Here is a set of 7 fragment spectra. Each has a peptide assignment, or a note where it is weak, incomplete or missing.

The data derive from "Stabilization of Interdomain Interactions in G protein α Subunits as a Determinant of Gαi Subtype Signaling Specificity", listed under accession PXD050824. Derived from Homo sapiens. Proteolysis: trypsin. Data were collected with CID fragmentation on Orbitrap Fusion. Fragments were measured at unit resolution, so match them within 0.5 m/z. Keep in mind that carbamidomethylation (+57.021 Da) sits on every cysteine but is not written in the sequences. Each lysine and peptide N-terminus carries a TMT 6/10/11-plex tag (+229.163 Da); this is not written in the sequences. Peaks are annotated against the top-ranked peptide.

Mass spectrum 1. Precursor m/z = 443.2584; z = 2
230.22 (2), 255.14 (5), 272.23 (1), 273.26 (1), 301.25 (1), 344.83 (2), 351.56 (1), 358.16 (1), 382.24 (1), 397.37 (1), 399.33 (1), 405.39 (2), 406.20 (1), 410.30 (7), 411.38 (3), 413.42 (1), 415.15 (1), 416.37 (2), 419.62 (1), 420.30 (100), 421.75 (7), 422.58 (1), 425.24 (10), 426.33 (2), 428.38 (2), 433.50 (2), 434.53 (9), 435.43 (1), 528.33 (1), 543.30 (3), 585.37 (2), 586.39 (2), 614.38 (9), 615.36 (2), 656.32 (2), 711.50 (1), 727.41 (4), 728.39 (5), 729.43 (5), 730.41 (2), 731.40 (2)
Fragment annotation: 255.14 y2-NH3 | 434.53 precursor-H2O++ | 543.30 b4 | 585.37 y6 | 614.38 b5 | 615.36 b5 M+1
Candidate peptides:
  AGGQAPR: 0.90
Cleavages seen: 3 of 6; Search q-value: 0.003; Species: Homo sapiens; Precursor neutral mass: 884.502 Da

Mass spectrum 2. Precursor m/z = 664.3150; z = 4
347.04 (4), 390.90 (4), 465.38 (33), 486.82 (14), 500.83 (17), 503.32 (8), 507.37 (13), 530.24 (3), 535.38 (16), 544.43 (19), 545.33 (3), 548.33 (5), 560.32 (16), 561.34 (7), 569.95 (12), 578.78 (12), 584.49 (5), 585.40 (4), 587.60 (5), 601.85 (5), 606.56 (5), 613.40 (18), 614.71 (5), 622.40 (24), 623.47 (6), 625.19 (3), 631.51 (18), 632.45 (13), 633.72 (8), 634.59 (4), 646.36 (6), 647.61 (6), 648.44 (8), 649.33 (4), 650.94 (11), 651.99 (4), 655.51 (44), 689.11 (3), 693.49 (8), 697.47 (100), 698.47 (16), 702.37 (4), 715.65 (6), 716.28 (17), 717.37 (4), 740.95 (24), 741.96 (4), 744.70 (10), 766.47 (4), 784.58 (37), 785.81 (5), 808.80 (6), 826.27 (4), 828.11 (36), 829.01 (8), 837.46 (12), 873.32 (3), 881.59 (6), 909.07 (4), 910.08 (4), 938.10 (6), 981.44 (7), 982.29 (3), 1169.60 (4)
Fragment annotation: 465.38 y10+++ | 500.83 b6++ | 530.24 b2 | 544.43 b7++ | 622.40 b9-H2O++ | 631.51 b9++ | 693.49 b3 | 697.47 y10++ | 740.95 y11++ | 744.70 b11++ | 784.58 y12++ | 828.11 y13++ | 837.46 b5 | 938.10 y15++ | 981.44 y16++
Candidate peptides:
  HYYSGYSSSPEYSSESTHK: 0.99
Cleavages seen: 9 of 18; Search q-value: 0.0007; Species: Homo sapiens; Precursor neutral mass: 2653.231 Da

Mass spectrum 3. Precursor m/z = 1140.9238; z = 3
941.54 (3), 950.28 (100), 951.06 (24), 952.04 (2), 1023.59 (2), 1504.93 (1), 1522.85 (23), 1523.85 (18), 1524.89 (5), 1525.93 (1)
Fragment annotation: 950.28 y18++ | 1023.59 b9 | 1522.85 b14 | 1523.85 b14 M+1
Candidate peptides:
  TSLGSGFGSPSVTDPRPLNPSAYSSTTLPAAR: 0.60
Precursor neutral mass: 3419.750 Da

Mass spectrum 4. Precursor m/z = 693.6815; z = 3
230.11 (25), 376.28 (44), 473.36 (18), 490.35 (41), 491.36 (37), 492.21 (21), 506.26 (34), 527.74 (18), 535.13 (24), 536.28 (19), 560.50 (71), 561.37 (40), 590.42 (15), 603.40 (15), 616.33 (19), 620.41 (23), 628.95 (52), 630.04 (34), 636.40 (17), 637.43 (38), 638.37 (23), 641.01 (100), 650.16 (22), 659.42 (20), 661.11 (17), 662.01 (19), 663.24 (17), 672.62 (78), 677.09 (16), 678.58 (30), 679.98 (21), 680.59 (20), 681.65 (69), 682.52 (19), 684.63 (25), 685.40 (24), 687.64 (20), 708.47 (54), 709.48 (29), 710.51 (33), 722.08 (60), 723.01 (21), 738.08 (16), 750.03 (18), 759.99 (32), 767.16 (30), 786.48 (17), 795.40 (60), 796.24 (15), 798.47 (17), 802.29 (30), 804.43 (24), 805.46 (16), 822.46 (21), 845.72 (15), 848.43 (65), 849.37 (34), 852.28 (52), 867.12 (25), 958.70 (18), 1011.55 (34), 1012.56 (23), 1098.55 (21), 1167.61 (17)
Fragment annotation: 376.28 y1 | 473.36 y2-NH3 | 490.35 y2 | 506.26 b7++ or b2 | 535.13 y7++ | 603.40 b3-H2O | 616.33 y8++ | 637.43 y3 | 708.47 y4 | 709.48 y4 M+1 | 722.08 b11++ | 786.48 b12-H2O++ | 795.40 b12++ | 848.43 b6 | 849.37 b6 M+1 | 852.28 y13++ or b13++ | 1011.55 b7 | 1012.56 b7 M+1 | 1098.55 b8
Candidate peptides:
  FEDAGVYSCIAM(+15.99)NK: 0.99
Cleavages seen: 7 of 13; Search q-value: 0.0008; Species: Homo sapiens; Precursor neutral mass: 2078.023 Da

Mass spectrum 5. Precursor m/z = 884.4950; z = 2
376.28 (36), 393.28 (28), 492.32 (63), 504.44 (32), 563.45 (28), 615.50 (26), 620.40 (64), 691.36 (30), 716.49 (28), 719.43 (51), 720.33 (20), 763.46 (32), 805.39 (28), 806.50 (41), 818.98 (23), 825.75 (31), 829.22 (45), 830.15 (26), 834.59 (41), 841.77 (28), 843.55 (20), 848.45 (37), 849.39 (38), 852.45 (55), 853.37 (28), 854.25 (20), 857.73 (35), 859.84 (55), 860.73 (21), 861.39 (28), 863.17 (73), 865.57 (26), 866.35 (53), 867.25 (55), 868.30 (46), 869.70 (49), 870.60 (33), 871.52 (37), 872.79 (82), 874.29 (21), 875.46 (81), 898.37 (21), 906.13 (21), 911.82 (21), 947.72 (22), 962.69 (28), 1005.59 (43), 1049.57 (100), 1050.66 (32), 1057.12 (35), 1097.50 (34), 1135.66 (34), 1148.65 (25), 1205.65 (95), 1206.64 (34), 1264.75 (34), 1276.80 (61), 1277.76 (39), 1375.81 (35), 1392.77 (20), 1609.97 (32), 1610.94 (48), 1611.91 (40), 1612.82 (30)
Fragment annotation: 376.28 y1 | 393.28 b1 | 492.32 b2 | 504.44 y2 | 563.45 b3 | 615.50 y3-NH3 | 620.40 b4 | 719.43 b5 | 720.33 b5 M+1 | 763.46 y4 | 806.50 b6 | 834.59 y5 | 875.46 precursor-H2O++ | 962.69 y6 | 1005.59 b8 | 1049.57 y7 | 1050.66 y7 M+1 | 1148.65 y8 | 1205.65 y9 | 1206.64 y9 M+1 | 1264.75 b10 | 1276.80 y10 | 1277.76 y10 M+1 | 1375.81 y11 | 1392.77 b11
Candidate peptides:
  YVAGVSQAMQQK: 0.99
Cleavages seen: 10 of 11; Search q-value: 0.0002; Species: Homo sapiens; Precursor neutral mass: 1766.975 Da

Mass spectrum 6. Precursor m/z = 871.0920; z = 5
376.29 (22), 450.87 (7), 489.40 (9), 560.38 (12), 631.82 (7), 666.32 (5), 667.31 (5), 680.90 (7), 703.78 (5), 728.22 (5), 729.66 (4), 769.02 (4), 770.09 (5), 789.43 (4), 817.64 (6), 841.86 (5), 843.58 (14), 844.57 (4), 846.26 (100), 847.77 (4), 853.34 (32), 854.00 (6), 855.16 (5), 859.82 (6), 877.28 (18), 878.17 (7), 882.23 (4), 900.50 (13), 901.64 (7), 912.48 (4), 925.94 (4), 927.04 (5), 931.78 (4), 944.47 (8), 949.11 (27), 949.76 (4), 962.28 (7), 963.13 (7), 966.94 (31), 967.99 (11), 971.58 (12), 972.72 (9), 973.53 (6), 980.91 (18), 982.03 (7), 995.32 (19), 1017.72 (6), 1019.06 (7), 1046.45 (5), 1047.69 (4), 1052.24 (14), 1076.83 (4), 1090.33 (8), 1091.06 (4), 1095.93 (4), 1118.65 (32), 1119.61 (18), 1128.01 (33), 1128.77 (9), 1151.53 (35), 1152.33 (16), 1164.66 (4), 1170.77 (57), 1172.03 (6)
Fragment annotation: 376.29 y1 | 489.40 y2 | 560.38 y3 | 680.90 b8++ | 843.58 y6 | 844.57 y6 M+1 | 853.34 b18+++ | 900.50 y7 | 971.58 y8 | 972.72 y8 M+1 | 980.91 b22+++ | 1052.24 b24+++ | 1076.83 y17++ | 1128.01 b26+++ | 1151.53 b27+++ | 1170.77 b28+++
Candidate peptides:
  KQGFDLNVPGGEIDASLKAPDVDVNIAGPDAALK: 0.98
Cleavages seen: 11 of 33; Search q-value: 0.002; Species: Homo sapiens; Precursor neutral mass: 4350.424 Da

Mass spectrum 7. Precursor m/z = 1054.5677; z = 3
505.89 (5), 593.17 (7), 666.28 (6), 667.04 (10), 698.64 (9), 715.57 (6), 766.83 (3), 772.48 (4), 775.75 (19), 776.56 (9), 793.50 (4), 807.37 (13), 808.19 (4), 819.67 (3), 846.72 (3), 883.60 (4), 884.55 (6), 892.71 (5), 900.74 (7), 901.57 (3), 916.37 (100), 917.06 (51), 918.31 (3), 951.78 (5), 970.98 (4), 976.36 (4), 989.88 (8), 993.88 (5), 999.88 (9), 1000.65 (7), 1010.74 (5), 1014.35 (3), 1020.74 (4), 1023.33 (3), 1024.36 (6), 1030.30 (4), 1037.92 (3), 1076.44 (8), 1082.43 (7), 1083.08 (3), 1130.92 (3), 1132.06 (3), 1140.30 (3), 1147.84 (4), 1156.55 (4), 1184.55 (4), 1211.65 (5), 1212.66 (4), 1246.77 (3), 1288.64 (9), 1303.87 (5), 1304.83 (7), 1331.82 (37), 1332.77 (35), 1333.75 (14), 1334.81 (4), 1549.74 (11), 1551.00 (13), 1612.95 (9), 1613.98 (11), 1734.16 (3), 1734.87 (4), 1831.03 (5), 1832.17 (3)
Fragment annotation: 505.89 b7++ | 698.64 y13++ | 772.48 y7 | 775.75 y15++ | 793.50 b5-H2O | 807.37 b13++ | 883.60 y8-NH3 | 900.74 y8 | 901.57 y8 M+1 | 916.37 y18++ | 976.36 b17++ | 989.88 y19++ | 999.88 y9 | 1010.74 b7 | 1076.44 y21++ | 1082.43 b19++ | 1184.55 b9 | 1211.65 y11 | 1331.82 b10 | 1332.77 b10 M+1 | 1549.74 y15 | 1612.95 b13 | 1613.98 b13 M+1 | 1734.16 y17 | 1831.03 y18 | 1832.17 y18 M+1
Candidate peptides:
  LRPQSAQSSFPPSPGPSPDVQLATLAQR: 0.90
Cleavages seen: 10 of 27; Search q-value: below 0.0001; Species: Homo sapiens; Precursor neutral mass: 3160.681 Da